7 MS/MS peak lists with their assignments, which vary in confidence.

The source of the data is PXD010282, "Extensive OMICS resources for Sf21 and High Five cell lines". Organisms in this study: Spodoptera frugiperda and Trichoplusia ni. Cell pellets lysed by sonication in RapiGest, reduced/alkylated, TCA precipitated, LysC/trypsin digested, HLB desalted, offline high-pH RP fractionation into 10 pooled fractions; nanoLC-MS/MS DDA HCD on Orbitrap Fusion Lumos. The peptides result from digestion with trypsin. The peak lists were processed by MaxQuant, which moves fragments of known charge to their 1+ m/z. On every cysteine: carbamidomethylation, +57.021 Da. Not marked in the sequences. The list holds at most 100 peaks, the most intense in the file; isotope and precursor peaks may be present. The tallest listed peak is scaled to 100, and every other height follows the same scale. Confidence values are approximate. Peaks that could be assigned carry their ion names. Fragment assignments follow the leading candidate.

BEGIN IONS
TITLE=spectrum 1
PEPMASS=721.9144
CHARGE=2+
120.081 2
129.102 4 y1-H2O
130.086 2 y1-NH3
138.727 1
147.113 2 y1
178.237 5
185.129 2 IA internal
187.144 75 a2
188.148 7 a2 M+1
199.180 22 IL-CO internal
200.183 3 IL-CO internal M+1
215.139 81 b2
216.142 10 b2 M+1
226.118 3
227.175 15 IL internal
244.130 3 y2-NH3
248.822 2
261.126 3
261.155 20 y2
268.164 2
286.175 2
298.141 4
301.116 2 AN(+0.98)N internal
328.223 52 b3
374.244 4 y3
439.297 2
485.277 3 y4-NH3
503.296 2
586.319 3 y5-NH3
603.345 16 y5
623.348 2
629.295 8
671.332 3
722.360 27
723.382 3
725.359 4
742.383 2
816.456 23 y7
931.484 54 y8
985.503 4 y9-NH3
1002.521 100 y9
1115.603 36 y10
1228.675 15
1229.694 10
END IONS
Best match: TILIAN(+0.98)NVTQINK (0.95)
PTMs: deamidation on N6 | Theoretical neutral mass: 1441.8140 Da | Explained intensity: 84% | Order taken from the database: T1-I2, N7-V8, T9-Q10

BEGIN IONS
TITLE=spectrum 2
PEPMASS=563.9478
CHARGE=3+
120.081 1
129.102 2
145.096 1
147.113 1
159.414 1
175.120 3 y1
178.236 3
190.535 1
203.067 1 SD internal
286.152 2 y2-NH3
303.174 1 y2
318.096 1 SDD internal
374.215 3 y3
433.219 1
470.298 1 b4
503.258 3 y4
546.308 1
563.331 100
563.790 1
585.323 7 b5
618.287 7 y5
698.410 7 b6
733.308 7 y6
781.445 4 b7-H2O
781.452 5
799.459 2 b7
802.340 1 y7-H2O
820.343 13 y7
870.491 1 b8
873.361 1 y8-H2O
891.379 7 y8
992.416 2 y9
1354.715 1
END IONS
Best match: KIEVDITASDDEAQR (0.99)
PTMs: none | Theoretical neutral mass: 1688.8217 Da | Explained intensity: 39% | Order taken from the database: K1-V4

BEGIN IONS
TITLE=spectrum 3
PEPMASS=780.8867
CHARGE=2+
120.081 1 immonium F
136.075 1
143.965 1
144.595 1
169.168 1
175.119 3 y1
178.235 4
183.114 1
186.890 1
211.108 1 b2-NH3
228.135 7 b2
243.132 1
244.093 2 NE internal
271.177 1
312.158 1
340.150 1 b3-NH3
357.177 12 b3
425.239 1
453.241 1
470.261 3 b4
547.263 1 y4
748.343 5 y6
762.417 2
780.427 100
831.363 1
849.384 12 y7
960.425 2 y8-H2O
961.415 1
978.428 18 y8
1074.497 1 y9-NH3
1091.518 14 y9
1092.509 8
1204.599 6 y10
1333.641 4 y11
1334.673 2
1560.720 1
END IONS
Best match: LNELLETSNFQN(-17.03)R (0.55); alternatively LNELLETSNFQ(-17.03)NR (0.15); alternatively LNELLETSN(-17.03)FQNR (0.05)
The site of the modification is ambiguous.

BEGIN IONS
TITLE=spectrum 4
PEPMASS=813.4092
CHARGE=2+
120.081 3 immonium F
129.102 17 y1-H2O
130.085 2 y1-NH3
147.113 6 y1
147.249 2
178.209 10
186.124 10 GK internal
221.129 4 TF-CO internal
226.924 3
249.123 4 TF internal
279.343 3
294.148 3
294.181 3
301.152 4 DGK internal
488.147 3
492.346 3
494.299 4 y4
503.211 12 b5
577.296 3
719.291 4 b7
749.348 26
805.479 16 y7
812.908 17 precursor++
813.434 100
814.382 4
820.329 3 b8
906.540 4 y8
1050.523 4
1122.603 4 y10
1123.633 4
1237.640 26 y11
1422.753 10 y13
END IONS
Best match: SDGKDSETPTLTFVK selected as M+1 (0.99)
PTMs: none | Theoretical neutral mass: 1623.7992 Da | Explained intensity: 47% | Order taken from the database: S1-D2, G3-K4, S6-E7, P9-L11, T12-V14

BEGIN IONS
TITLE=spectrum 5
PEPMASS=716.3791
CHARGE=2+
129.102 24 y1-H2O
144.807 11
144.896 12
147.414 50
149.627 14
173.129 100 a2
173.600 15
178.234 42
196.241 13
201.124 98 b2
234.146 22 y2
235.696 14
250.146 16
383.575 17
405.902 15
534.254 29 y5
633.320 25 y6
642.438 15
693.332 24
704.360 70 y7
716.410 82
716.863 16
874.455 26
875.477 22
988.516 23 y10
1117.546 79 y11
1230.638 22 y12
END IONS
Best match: TVIENGIAVNGESK selected as M+1 (0.99)
PTMs: none | Theoretical neutral mass: 1429.7413 Da | Explained intensity: 55% | Order taken from the database: T1-V2, N5-I7, N10-E12, S13-K14

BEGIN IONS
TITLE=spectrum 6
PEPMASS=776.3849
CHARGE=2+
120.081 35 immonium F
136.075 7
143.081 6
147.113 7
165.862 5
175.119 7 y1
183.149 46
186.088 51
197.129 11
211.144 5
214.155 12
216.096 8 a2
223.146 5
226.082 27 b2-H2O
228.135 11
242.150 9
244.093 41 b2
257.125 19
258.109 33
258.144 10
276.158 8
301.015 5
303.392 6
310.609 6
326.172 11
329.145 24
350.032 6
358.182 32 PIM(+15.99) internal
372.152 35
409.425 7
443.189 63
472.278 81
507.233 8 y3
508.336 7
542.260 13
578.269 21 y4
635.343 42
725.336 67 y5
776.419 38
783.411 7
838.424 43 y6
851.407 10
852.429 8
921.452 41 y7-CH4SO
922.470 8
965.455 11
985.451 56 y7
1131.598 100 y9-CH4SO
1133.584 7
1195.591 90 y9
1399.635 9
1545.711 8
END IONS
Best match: ENLPIM(+15.99)IFANW(+31.99)R (0.85)
PTMs: oxidation on M6 and dioxidation on W11 | Theoretical neutral mass: 1550.7551 Da | Explained intensity: 47% | Order taken from the database: E1-N2, P4-I5, N10-W11

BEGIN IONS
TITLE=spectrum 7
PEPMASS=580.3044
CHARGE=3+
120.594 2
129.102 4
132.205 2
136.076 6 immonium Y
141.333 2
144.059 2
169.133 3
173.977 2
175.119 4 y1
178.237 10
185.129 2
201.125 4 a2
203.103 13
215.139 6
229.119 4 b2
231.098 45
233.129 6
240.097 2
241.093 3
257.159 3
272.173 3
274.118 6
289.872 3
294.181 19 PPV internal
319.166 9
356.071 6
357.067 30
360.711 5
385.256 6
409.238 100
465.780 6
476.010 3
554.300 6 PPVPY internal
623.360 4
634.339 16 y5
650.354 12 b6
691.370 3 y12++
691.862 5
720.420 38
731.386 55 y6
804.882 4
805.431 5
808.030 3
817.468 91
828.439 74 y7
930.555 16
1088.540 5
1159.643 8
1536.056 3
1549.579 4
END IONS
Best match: VEQPPVPYPPPYAQR selected as M+1 (0.99)
PTMs: none | Theoretical neutral mass: 1736.8886 Da | Explained intensity: 30% | Order taken from the database: V1-E2, P4-V6, P7-Y8, P11-Q14